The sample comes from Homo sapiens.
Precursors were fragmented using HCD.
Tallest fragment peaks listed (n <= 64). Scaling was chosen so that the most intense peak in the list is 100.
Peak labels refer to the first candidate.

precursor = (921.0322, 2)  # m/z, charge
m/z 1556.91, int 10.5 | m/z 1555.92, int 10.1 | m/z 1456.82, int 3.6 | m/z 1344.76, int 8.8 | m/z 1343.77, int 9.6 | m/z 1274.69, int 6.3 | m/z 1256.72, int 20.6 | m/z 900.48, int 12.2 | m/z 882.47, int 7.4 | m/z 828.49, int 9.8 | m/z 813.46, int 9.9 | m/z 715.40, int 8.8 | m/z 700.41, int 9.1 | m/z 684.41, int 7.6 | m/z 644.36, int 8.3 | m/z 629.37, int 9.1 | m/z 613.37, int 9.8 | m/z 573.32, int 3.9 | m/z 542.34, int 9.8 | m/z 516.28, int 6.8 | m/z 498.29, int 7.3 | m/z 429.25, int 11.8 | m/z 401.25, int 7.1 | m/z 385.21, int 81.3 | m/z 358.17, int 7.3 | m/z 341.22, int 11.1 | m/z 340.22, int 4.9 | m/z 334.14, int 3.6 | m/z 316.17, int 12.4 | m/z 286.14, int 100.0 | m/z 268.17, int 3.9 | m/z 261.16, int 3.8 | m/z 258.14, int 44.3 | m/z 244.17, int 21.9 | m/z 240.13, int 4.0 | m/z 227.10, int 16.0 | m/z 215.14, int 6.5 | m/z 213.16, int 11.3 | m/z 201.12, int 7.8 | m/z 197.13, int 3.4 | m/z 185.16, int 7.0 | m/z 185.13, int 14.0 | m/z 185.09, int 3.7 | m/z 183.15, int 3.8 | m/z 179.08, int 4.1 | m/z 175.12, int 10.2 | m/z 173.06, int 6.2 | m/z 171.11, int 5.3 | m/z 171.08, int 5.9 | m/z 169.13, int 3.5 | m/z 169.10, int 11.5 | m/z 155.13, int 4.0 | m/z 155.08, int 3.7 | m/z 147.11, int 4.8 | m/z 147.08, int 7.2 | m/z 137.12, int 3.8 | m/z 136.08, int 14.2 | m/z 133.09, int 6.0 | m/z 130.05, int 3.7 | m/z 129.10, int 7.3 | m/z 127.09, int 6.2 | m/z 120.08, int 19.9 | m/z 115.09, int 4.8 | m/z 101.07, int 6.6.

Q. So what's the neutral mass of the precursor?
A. By the relation M = (m/z − 1.00728) × 2, M is 1840.050 Da.

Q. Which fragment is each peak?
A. imm F at 120.08; y(1)-H2O at 129.10; y(1) at 147.11; int(PA) at 169.10; b(1) at 173.06; int(SP) at 185.09; int(LA) at 185.13; int(IV-CO) at 185.16; int(LS) at 201.12; int(IV) at 213.16; y(2) at 244.17; a(2) at 258.14; int(FI) at 261.16; b(2) at 286.14; int(PAF) at 316.17; y(3)-NH3 at 340.22; b(3) at 385.21; int(PAFI) at 429.25; b(4) at 498.29; int(PAFIL) at 542.34; y(5) at 573.32; int(PAFILA) at 613.37; y(6) at 644.36; y(7) at 715.40; y(8) at 828.49; b(8)-H2O at 882.47; b(8) at 900.48; y(12) at 1256.72; y(13) at 1343.77; y(14) at 1456.82; y(15) at 1555.92; y(15) 13C at 1556.91

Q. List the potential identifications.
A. (carb)-Q(deam)IVLSPAFILAAESLPK [near certain]

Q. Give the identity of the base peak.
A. m/z 286.14 represents b(2), namely the first 2 residues (QI), charge 1+.